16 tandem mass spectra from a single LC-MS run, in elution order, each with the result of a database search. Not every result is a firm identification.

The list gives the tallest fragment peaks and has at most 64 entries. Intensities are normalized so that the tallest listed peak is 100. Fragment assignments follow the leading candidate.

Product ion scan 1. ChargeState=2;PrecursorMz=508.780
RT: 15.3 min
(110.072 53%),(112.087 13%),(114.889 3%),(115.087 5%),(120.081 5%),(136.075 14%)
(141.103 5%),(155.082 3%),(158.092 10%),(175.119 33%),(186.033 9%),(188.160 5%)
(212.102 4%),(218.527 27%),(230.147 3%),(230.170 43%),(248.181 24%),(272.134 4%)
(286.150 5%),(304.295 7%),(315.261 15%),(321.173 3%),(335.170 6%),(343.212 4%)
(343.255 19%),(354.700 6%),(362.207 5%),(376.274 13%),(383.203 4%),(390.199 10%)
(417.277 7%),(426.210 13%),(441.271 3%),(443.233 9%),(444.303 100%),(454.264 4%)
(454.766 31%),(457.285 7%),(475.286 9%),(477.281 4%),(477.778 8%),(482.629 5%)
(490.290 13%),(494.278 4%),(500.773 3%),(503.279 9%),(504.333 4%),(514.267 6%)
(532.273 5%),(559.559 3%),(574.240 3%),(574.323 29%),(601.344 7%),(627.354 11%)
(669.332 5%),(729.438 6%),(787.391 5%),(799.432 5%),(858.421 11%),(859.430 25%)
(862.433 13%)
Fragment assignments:
- y1 +R, 175.119
- y5, 443.233
- y6 +A, 514.267
- y7 +L, 627.354
- b1 +(tmt)-C(cam), 390.199
- b2 +L, 503.279
- b3 +A, 574.323
- y1-NH3, 158.092
- y3-NH3, 272.134
- y5-NH3, 426.210
- a1, 362.207
- a2, 475.286
- PGG internal, 212.102
- immonium R-NH3, 112.087
- intact tag, 230.170
Likeliest peptide: (tmt)-C(cam)LAPGGGR
Confidence: 0.90
Monoisotopic mass: 1015.5436 Da | Bond coverage: 4 of 7 | Protein: Rho guanine nucleotide exchange factor 40 (Arhgef40, A0A8I5ZUE2)

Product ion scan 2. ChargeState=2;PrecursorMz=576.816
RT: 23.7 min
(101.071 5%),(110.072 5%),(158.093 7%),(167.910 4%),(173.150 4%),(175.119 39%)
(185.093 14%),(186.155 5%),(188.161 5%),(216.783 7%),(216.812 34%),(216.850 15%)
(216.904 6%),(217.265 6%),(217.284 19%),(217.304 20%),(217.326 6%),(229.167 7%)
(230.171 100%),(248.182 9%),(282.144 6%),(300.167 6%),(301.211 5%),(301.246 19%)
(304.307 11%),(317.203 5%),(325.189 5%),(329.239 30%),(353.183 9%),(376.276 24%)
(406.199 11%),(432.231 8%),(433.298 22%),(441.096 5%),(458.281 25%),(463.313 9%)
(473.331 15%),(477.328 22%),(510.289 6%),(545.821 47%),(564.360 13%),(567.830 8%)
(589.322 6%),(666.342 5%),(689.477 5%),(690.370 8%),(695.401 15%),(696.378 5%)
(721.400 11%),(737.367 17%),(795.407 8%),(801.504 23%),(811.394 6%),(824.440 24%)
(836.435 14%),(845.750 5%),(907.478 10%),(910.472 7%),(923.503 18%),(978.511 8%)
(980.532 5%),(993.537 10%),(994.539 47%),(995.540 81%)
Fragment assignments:
- y1 +R, 175.119
- y7, 721.400
- b1 +(tmt)-S, 317.203
- b2 +D, 432.231
- b4 +SF, 666.342
- b5 +A, 737.367
- b6 +V, 836.435
- b7 +A, 907.478
- b8 +A, 978.511
- y1-NH3, 158.093
- y3-NH3, 300.167
- intact tag, 230.171
Likeliest peptide: (tmt)-SDSFAVAAR
Confidence: 0.90
Monoisotopic mass: 1151.6138 Da | Bond coverage: 7 of 8 | Protein: Protein Shroom2 (Shroom2, Q7TP36)

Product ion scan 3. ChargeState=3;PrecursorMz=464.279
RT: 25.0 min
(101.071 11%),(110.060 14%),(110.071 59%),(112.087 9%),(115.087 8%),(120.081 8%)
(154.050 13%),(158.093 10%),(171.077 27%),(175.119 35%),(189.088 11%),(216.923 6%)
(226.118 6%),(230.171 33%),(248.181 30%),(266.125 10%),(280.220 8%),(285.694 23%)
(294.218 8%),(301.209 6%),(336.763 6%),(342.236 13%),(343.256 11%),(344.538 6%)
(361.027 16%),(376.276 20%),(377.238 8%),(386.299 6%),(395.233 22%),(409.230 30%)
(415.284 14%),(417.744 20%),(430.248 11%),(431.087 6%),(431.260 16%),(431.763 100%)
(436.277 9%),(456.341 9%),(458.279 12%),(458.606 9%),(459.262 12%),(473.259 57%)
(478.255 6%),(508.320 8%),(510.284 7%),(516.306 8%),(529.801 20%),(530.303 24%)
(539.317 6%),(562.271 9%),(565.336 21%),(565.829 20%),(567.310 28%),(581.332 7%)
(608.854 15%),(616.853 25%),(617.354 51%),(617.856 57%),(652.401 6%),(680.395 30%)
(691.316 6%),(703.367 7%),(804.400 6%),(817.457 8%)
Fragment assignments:
- y1 +R, 175.119
- y4 +WNS, 562.271
- y5 +E, 691.316
- y6 +I, 804.400
- b1^2 +(tmt)-K(tmt), 294.218
- b3^2 +IE, 415.284
- b4^2 +W, 508.320
- b5^2 +N, 565.336
- b6^2 +S, 608.854
- y1-NH3, 158.093
- p-H2O^3, 458.279
- p-NH3^3, 458.606
- immonium R-NH3, 112.087
- intact tag, 230.171
Likeliest peptide: (tmt)-K(tmt)IEWNSR
Confidence: 0.90
Monoisotopic mass: 1389.8134 Da | Bond coverage: 6 of 6

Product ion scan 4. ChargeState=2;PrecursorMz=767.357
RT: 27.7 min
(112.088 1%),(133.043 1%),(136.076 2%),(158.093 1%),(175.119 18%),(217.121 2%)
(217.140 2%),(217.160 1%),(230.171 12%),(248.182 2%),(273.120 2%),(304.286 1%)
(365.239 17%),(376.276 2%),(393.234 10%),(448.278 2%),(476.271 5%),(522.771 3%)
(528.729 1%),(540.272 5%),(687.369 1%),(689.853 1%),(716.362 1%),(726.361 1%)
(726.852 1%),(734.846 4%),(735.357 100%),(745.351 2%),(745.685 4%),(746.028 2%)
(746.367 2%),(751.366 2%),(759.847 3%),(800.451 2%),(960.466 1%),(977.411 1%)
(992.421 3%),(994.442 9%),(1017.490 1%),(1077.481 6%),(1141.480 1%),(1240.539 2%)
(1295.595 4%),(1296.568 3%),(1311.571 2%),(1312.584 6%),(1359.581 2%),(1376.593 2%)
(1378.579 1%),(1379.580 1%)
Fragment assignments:
- y1 +R, 175.119
- y9, 994.442
- y10 +M(ox), 1141.480
- b1 +(tmt)-Y, 393.234
- b2 +M(ox), 540.272
- b5 +PGG, 751.366
- b10, 1359.581
- y1-NH3, 158.093
- y2-NH3, 273.120
- y9-NH3, 977.411
- y10-CH4SO, 1077.481
- b2-CH4SO, 476.271
- b5-CH4SO, 687.369
- b6-CH4SO, 800.451
- b10-CH4SO, 1295.595
- a1, 365.239
- p-CH4SO^2, 735.357
- immonium R-NH3, 112.088
- immonium C(cam), 133.043
- immonium Y, 136.076
- intact tag, 230.171
Likeliest peptide: (tmt)-YM(ox)PGGLC(cam)GYDR
Confidence: 0.90
Monoisotopic mass: 1532.6955 Da | Bond coverage: 4 of 10

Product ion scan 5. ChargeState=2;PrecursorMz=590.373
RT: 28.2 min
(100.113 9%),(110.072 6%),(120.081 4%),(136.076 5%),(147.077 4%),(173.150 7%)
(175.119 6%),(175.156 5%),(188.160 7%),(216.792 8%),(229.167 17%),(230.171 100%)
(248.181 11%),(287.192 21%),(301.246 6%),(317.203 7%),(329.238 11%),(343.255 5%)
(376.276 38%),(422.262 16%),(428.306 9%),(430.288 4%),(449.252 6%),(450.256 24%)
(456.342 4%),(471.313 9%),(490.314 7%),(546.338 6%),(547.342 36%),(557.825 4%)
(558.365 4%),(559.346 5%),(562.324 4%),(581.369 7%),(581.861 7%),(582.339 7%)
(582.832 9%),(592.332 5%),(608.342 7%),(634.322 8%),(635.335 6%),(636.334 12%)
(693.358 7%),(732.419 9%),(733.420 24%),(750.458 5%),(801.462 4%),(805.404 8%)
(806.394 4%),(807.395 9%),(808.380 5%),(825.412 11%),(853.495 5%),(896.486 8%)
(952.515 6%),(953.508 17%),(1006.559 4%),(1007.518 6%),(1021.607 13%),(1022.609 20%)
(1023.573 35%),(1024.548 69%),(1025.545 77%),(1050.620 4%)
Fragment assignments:
- y1 +K(tmt), 376.276
- y5, 750.458
- b1 +(tmt)-S, 317.203
- b2 +L, 430.288
- y5-NH3, 733.420
- p-H2O^2, 581.369
- p-NH3^2, 581.861
- intact tag, 230.171
Likeliest peptide: (tmt)-SLSSSLK(tmt)
Confidence: 0.35
Other candidates: (tmt)-SISSSLK(tmt) 0.35; (tmt)-SLSSLSK(tmt) 0.05

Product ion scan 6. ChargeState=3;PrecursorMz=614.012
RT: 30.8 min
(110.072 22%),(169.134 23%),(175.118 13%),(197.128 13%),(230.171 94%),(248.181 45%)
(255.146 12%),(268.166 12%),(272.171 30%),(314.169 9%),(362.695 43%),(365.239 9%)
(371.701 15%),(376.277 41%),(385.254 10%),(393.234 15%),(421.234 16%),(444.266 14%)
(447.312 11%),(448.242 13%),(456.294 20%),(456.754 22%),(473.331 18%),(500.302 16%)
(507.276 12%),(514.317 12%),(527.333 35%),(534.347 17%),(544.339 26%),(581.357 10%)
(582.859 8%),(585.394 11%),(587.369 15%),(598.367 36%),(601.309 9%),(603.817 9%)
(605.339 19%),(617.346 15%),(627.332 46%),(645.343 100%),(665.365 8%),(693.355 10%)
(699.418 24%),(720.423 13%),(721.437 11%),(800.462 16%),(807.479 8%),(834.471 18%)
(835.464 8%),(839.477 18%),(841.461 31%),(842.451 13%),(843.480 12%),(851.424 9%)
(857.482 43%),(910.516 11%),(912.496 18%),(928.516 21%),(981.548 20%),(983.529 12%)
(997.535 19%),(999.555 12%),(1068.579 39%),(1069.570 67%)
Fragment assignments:
- y1 +R, 175.118
- y2 +P, 272.171
- y3 +I, 385.254
- y4 +A, 456.294
- y5 +A, 527.333
- y6 +A, 598.367
- y7 +T, 699.418
- y8 +T, 800.462
- y9 +G, 857.482
- y10 +A, 928.516
- y11 +A, 999.555
- b5, 645.343
- b7 +PV, 841.461
- b8 +A, 912.496
- b9 +A, 983.529
- y2-NH3, 255.146
- y9-H2O, 839.477
- y10-H2O, 910.516
- y11-H2O, 981.548
- b5-H2O, 627.332
- a5, 617.346
- PVA internal, 268.166
- intact tag, 230.171
Likeliest peptide: (tmt)-GEAGTPVAAGTTAAAIPR
Confidence: 0.99
Monoisotopic mass: 1839.0053 Da | Bond coverage: 12 of 17 | Protein: Numb-like protein (Numbl, A1L1I3)

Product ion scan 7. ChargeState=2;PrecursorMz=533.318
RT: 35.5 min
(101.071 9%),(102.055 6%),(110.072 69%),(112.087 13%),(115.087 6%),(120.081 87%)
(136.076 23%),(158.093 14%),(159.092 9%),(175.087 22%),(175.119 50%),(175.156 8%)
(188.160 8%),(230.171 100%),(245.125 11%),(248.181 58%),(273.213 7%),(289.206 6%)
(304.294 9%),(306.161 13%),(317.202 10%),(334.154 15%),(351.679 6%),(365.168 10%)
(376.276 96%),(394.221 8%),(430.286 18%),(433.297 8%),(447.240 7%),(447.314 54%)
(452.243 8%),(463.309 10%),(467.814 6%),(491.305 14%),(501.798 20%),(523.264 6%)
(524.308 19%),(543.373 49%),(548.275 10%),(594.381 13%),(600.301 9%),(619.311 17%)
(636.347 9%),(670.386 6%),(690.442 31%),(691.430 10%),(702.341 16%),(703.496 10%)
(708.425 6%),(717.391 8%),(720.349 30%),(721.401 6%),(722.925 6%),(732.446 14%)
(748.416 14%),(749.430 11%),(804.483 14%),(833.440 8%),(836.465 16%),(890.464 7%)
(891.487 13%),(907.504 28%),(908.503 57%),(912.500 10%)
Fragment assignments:
- y1 +R, 175.119
- y4 +FNS, 523.264
- y5 +L, 636.347
- y6 +L, 749.430
- b1 +(tmt)-S, 317.202
- b2 +L, 430.286
- b3 +L, 543.373
- b4 +F, 690.442
- b5 +N, 804.483
- y1-NH3, 158.093
- y2-NH3, 245.125
- a1, 289.206
- p-H2O^2, 524.308
- immonium R-NH3, 112.087
- immonium F, 120.081
- intact tag, 230.171
Likeliest peptide: (tmt)-SLLFNSR
Confidence: 0.99
Monoisotopic mass: 1064.6181 Da | Bond coverage: 6 of 6 | Protein: Nipped-B protein (Nipbl, A0A0G2K0J4)

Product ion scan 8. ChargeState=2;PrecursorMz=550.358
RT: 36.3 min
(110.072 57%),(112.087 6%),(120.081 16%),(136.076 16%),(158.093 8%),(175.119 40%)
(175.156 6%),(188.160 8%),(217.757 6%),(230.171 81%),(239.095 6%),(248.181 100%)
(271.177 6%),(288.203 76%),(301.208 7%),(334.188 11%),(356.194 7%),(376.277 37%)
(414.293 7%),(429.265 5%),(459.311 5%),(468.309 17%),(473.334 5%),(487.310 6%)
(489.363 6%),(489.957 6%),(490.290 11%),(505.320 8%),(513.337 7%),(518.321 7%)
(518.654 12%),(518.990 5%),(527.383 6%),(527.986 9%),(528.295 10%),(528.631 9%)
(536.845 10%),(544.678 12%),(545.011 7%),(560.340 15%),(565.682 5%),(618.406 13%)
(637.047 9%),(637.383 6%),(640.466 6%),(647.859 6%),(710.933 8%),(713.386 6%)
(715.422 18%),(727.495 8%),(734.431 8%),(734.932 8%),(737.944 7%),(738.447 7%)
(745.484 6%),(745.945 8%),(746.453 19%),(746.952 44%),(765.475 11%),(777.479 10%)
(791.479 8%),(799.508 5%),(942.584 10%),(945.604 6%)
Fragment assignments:
- y1 +R, 175.119
- y7, 799.508
- b1 +(tmt)-A, 301.208
- b2 +L, 414.293
- b3 +I, 527.383
- b4 +L, 640.466
- b5 +S, 727.495
- y1-NH3, 158.093
- y3-NH3, 356.194
- immonium R-NH3, 112.087
- intact tag, 230.171
Likeliest peptide: (tmt)-ALILSPTR
Confidence: 0.90
Monoisotopic mass: 1098.6964 Da | Bond coverage: 6 of 7

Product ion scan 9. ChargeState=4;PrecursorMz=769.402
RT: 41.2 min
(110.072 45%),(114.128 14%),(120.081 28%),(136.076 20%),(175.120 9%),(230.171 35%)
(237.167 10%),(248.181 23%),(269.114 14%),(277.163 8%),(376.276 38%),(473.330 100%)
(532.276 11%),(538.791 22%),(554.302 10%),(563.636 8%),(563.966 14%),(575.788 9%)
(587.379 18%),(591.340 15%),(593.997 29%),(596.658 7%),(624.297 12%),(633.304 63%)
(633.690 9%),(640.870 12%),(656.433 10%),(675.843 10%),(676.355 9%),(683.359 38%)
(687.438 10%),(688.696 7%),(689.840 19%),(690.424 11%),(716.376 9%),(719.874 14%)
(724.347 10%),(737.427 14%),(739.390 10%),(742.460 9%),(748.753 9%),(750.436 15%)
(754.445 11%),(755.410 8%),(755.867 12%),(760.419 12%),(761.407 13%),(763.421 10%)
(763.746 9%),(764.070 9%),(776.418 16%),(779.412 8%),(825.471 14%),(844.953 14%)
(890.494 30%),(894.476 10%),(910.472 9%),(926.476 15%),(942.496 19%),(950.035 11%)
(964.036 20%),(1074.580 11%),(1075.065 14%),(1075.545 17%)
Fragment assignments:
- y1 +K(tmt), 376.276
- y2 +P, 473.330
- y2^2, 237.167
- y3 +N, 587.379
- y4 +Y, 750.436
- y5 +C(cam), 910.472
- b5, 825.471
- b7^2 +HN, 538.791
- b10^2 +PHQ, 719.874
- b11^2 +L, 776.418
- b12^2 +H, 844.953
- b12^3, 563.636
- b13^2 +V, 894.476
- b13^3, 596.658
- b15^3 +FE, 688.696
- immonium H, 110.072
- immonium F, 120.081
- immonium Y, 136.076
- intact tag, 230.171
- b12^3 isotope, 563.966
Likeliest peptide: (tmt)-VFTFTHNPHQLHVFETC(cam)YNPK(tmt)
Confidence: 0.99
Monoisotopic mass: 3073.5638 Da | Bond coverage: 12 of 20

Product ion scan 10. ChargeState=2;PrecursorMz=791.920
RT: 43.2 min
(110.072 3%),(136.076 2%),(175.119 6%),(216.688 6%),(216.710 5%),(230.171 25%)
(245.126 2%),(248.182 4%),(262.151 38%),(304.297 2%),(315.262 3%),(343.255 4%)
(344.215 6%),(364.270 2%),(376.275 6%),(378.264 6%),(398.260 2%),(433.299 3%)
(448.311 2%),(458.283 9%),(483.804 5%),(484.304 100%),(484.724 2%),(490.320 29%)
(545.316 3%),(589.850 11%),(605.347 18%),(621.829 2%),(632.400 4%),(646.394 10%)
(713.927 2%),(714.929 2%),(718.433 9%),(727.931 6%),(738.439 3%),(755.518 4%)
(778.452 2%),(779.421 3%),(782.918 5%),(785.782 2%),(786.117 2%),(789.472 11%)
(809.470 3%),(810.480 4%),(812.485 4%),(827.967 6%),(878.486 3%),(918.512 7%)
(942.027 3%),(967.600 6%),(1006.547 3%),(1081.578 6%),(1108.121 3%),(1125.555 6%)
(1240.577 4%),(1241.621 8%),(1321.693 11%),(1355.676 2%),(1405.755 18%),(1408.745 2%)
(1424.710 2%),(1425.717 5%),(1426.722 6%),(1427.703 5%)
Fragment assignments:
- y1 +R, 175.119
- y2 +S, 262.151
- y10, 1125.555
- y11 +D, 1240.577
- b1 +(tmt)-I, 343.255
- b2 +D, 458.283
- b3 +S, 545.316
- b5 +FS, 779.421
- b6 +V, 878.486
- b7 +Q, 1006.547
- b10 +SLD, 1321.693
- y2-NH3, 245.126
- a1, 315.262
- p-H2O^2, 782.918
- intact tag, 230.171
Likeliest peptide: (tmt)-IDSFSVQSLDSR
Confidence: 0.99
Monoisotopic mass: 1581.8201 Da | Bond coverage: 8 of 11 | Protein: TATA element modulatory factor 1 (Tmf1, A0A0G2JZ48)

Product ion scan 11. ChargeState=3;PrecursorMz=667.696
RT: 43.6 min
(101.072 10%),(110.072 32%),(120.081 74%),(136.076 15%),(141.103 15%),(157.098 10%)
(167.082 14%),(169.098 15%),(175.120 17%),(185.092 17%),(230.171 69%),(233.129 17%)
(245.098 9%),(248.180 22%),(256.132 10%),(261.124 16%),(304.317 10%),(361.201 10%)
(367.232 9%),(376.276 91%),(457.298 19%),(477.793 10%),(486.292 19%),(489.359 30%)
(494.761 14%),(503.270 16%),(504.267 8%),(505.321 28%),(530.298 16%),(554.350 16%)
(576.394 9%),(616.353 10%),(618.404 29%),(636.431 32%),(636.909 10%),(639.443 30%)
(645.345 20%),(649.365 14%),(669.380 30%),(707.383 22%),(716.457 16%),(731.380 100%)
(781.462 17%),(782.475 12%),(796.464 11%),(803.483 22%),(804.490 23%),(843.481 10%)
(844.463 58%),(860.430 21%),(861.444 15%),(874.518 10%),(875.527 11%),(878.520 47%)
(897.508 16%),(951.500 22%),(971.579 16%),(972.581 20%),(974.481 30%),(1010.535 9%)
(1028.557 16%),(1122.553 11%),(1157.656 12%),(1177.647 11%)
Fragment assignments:
- y1 +R, 175.120
- y7, 707.383
- b2 +(tmt)-QV, 457.298
- b6, 843.481
- b9 +SLN, 1157.656
- immonium Q, 101.072
- immonium H, 110.072
- immonium F, 120.081
- intact tag, 230.171
Likeliest peptide: (tmt)-QVSLADSLNHAVGFASR
Confidence: 0.90
Monoisotopic mass: 2000.0642 Da | Bond coverage: 5 of 16 | Protein: Exportin-T (Xpot, A0A8I5ZT11)

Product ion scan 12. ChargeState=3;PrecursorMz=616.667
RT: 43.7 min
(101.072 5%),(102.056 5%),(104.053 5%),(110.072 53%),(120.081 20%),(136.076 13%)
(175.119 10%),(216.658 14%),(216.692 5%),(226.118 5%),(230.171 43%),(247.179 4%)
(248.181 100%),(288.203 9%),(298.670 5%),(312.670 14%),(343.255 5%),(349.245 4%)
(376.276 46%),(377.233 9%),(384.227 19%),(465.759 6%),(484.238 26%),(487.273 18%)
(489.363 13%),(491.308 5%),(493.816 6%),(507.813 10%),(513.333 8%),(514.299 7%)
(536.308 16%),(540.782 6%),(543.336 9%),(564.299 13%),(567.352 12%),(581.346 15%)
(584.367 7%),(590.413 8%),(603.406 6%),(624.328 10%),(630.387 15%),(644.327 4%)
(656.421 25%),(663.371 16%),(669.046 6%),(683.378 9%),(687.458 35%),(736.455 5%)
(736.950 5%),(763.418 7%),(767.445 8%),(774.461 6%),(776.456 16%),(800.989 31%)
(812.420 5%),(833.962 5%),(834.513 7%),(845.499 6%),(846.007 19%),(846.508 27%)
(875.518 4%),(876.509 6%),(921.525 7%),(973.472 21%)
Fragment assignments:
- y1 +R, 175.119
- y5, 644.327
- y8 +PTM, 973.472
- b3 +(tmt)-GNY, 564.299
- b4 +V, 663.371
- b5 +L, 776.456
- b6 +V, 875.518
- a3, 536.308
- immonium Q, 101.072
- immonium M, 104.053
- immonium H, 110.072
- immonium F, 120.081
- immonium Y, 136.076
- intact tag, 230.171
Likeliest peptide: (tmt)-GNYVLVPTMFQHGR
Confidence: 0.90
Monoisotopic mass: 1846.9715 Da | Bond coverage: 6 of 13 | Protein: Calpain-6 (Capn6, O88501)

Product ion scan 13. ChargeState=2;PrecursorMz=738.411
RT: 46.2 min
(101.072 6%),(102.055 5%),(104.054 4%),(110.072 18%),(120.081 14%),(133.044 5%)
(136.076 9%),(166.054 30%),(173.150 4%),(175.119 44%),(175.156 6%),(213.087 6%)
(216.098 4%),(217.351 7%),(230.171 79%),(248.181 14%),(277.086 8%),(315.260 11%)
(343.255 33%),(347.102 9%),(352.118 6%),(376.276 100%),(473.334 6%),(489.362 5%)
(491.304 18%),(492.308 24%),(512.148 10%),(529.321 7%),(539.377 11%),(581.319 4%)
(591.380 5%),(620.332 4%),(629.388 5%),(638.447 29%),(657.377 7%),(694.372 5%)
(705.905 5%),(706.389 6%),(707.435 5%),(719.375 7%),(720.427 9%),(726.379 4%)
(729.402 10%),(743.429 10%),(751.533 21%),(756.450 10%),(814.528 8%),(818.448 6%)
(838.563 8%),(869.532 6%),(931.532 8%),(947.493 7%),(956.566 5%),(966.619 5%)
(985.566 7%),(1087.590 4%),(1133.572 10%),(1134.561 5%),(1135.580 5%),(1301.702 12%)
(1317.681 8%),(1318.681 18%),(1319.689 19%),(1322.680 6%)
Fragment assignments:
- y1 +R, 175.119
- y9, 947.493
- y11 +GE, 1133.572
- b1 +(tmt)-L, 343.255
- b3 +GE, 529.321
- b5 +GA, 657.377
- b6 +V, 756.450
- b7 +L, 869.532
- b8 +S, 956.566
- b9 +M, 1087.590
- b11 +VD, 1301.702
- a1, 315.260
- a5, 629.388
- p-H2O^2, 729.402
- immonium E, 102.055
- immonium M, 104.054
- intact tag, 230.171
Likeliest peptide: (tmt)-LGEGAVLSMVDR
Confidence: 0.99
Monoisotopic mass: 1474.8017 Da | Bond coverage: 8 of 11
Further peaks fit a co-eluting peptide: (tmt)-LPVVISQC(cam)GEM(ox), 2+, precursor 739.39. Ions: y1 166.054, y3 352.118, y4 512.148, b3 539.377, b4 638.447, b5 751.533, b6 838.563, b7 966.619

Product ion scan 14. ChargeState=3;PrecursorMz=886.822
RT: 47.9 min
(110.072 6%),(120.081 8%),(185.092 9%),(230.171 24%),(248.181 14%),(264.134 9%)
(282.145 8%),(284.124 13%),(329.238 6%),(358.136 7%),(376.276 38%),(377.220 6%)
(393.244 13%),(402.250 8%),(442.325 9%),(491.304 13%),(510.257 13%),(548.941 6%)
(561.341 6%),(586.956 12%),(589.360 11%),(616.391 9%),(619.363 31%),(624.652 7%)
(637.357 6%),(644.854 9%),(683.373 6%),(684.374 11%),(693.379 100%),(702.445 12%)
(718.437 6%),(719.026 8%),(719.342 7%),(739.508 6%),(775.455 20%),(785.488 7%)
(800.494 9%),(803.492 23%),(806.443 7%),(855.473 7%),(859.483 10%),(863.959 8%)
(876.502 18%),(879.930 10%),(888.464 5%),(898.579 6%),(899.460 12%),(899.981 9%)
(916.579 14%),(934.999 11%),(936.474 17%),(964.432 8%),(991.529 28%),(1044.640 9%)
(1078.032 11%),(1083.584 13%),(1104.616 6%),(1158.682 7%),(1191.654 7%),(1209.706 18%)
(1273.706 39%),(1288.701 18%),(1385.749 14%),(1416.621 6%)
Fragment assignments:
- y1 +K(tmt), 376.276
- y2 +D, 491.304
- y3 +Q, 619.363
- y4 +V, 718.437
- y5 +G, 775.455
- y6 +T, 876.502
- y7 +D, 991.529
- y8 +L, 1104.616
- y9 +S, 1191.654
- y10 +P, 1288.701
- y10^2, 644.854
- y11 +P, 1385.749
- y11^2, 693.379
- b1 +(tmt)-V, 329.238
- b2 +L, 442.325
- b3 +M(ox), 589.360
- b4 +L, 702.445
- b5 +T, 803.492
- b6 +L, 916.579
- b7 +Q, 1044.640
- b8 +N, 1158.682
- b9 +D, 1273.706
- y6-NH3, 859.483
- y11-H2O^2, 684.374
- b5-H2O, 785.488
- b9-CH4SO, 1209.706
- PS internal, 185.092
- PPS-H2O internal, 264.134
- PPS internal, 282.145
- QND internal, 358.136
- PPSLD internal, 510.257
- intact tag, 230.171
Likeliest peptide: (tmt)-VLM(ox)LTLQNDPPSLDTGVQDK(tmt)
Confidence: 0.99
Monoisotopic mass: 2657.4352 Da | Bond coverage: 19 of 19 | Protein: Serine/threonine-protein kinase OSR1 (Oxsr1, A0A8I5ZNK2)

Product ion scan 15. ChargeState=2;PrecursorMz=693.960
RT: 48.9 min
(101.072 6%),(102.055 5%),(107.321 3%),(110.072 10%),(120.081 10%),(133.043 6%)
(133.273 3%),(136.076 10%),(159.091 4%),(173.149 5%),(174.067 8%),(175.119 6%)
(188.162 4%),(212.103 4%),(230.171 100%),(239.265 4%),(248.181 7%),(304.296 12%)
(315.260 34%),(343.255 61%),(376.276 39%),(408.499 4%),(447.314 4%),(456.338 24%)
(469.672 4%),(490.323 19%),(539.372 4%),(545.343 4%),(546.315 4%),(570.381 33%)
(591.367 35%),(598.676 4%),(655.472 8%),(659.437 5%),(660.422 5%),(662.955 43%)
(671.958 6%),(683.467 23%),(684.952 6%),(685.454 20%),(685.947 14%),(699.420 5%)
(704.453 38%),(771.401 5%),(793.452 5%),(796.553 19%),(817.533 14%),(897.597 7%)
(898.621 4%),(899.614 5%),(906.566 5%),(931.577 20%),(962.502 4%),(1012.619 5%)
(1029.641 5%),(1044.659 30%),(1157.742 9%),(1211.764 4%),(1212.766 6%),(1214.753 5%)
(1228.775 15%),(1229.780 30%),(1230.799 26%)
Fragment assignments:
- y1 +K(tmt), 376.276
- y2 +N, 490.323
- y3 +T, 591.367
- y4 +L, 704.453
- y5 +I, 817.533
- y6 +N, 931.577
- y7 +L, 1044.659
- b1 +(tmt)-I, 343.255
- b2 +L, 456.338
- b3 +N, 570.381
- b4 +I, 683.467
- b5 +L, 796.553
- b6 +T, 897.597
- a1, 315.260
- a4, 655.472
- p-H2O^2, 684.952
- intact tag, 230.171
Likeliest peptide: (tmt)-ILNILTNK(tmt)
Confidence: 0.99
Monoisotopic mass: 1385.9012 Da | Bond coverage: 7 of 7 | Protein: Neurobeachin (Nbea, A0A8I6AP41)

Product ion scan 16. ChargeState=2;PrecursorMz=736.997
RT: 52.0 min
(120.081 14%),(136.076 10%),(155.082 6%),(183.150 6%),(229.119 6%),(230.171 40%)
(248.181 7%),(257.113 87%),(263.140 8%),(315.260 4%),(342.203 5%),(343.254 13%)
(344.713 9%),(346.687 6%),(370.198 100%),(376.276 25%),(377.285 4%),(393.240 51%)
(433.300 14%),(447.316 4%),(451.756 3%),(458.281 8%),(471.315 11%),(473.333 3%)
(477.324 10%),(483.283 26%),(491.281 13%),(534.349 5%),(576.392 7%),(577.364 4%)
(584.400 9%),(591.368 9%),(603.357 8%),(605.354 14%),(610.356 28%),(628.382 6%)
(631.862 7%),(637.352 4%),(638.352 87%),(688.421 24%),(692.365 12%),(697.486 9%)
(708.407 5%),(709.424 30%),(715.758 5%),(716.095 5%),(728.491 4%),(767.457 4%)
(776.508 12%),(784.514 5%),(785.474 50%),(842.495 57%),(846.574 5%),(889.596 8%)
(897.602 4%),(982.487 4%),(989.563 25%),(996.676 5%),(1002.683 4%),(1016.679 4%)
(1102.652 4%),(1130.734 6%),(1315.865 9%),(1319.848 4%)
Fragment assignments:
- y1 +K(tmt), 376.276
- y2 +T, 477.324
- y3 +V, 576.392
- y5 +SL, 776.508
- y6 +L, 889.596
- y7 +L, 1002.683
- y8 +Q, 1130.734
- b1 +(tmt)-L, 343.254
- b2 +Q, 471.315
- b3 +L, 584.400
- b4 +L, 697.486
- b5 +S, 784.514
- b6 +L, 897.602
- b7 +V, 996.676
- a1, 315.260
- p-NH3^2, 728.491
- intact tag, 230.171
Likeliest peptide: (tmt)-LQLLSLVTK(tmt)
Confidence: 0.90
Monoisotopic mass: 1471.9743 Da | Bond coverage: 8 of 8 | Protein: Gasdermin E (Gsdme, F1MAG0)

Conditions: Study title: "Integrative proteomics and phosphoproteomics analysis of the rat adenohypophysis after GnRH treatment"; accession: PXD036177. Taxon: Rattus norvegicus. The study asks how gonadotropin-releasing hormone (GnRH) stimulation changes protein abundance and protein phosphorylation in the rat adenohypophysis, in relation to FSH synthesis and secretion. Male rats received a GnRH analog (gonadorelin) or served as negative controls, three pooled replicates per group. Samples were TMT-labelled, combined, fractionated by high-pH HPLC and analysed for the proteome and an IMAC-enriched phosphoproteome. Experimental condition: material: adenohypophysis; multiplexed conditions: negative control and GnRH (gonadorelin) treated. Digested with trypsin. The instrument was Q Exactive HF, and the fragmentation method was HCD.